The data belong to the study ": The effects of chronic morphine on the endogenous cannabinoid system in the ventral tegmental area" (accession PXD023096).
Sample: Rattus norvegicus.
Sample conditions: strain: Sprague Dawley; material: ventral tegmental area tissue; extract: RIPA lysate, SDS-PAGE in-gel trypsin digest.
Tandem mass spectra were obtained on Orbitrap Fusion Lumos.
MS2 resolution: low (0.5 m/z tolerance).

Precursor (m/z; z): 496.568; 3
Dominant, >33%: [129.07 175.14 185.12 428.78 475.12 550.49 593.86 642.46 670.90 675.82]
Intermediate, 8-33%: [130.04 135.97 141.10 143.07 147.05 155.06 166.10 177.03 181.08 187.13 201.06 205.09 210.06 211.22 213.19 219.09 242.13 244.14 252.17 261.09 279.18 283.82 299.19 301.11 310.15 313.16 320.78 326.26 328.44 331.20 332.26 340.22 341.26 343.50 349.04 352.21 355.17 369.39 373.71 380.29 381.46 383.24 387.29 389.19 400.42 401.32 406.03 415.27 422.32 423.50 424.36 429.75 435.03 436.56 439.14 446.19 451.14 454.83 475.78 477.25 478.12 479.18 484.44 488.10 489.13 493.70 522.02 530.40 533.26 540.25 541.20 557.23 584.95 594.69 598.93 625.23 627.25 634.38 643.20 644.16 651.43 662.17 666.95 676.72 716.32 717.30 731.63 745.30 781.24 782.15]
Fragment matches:
mz,ion
175.14,y1 +R
331.20,y2 +R
557.23,y4 +PE
279.18,y4 2+
522.02,y9 2+
550.49,y10 2+ +G
593.86,y11 2+ +S
642.46,y12 2+ +P
670.90,y13 2+ +G
205.09,b2 +M[+15.9949]G
389.19,b4 +PS
446.19,b5 +G
177.03,a2
428.78,y7 2+ or y12 3+
Sequence: M[+15.9949]GPSGGEGIEPERR (99%)
Modified residues: oxidation on M1; Calculated monoisotopic mass: 1486.6834 Da; Intensity explained: 30%; Protein's organism: Rattus norvegicus; Measured neutral mass: 1486.682 Da; Order not shown by the fragments: G6-E10, P11-E12